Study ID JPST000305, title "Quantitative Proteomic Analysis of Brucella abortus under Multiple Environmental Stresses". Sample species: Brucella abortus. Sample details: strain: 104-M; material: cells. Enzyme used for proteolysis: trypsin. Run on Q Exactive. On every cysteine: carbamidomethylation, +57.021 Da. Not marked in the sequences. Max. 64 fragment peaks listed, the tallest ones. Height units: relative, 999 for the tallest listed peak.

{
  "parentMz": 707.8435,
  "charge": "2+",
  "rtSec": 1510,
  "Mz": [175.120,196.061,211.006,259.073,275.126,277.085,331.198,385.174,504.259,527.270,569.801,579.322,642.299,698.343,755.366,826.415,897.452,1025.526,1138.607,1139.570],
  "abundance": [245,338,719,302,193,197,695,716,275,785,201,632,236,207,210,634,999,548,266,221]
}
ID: EM(+15.99)LQAAIDHSQR
Reliability: very strong, 99%
Other candidates: none found
Modified residues: oxidation on M2
Formula: C57H95N19O21S
Mass error: +3.8 ppm
Bonds covered: 7 of 11
Organism: Brucella abortus
Order taken from the database: E1-M2, A6-I7, H9-Q11
Assigned peaks:
  175.120 y1
  259.073 b2-H2O
  277.085 b2
  504.259 y9-H2O^2
  527.270 y4
  569.801 y10^2
  642.299 y5
  826.415 y7
  897.452 y8
  1025.526 y9
  1138.607 y10